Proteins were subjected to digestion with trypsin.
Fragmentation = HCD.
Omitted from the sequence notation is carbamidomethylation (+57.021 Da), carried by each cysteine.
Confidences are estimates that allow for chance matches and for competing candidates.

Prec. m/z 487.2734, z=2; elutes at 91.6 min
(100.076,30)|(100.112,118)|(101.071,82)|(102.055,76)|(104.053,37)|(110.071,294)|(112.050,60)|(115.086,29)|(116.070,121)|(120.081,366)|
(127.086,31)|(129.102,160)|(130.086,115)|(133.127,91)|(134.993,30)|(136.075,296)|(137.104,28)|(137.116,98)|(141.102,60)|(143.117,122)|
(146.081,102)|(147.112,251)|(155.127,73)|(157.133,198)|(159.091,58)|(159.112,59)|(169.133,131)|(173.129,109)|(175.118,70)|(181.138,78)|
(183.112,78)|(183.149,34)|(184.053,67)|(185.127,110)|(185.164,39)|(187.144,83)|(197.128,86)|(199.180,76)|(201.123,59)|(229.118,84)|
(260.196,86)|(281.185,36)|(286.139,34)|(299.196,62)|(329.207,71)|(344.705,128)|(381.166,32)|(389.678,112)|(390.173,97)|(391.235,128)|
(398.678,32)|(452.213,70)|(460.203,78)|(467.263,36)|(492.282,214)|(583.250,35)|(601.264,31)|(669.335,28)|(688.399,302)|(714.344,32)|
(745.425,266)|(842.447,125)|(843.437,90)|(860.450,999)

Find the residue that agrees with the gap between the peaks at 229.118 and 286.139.
The interval measures 57.021 and matches glycine (G), residue mass 57.021.

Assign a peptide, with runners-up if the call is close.
LN[Deamidated]GPVTMLK
Match confidence: secure, 99%

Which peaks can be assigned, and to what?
{"860.450": "y8", "688.399": "y6", "745.425": "y7", "147.112": "y1", "492.282": "y4", "129.102": "y1-18", "169.133": "internal PV-28", "344.705": "y6^2", "391.235": "y3", "842.447": "y8-18", "130.086": "y1-17", "260.196": "y2", "197.128": "internal PV", "229.118": "b2", "201.123": "a2", "104.053": "imm(M)", "286.139": "b3", "714.344": "b7"}

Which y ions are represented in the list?
y1, y2, y3, y4, y6, y7 and y8.

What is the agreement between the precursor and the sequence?
Theoretical m/z = 487.2730, thus error = +0.9 ppm.

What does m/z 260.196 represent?
Peak at m/z 260.196, assigned y2: the last 2 residues (LK), charge 1+.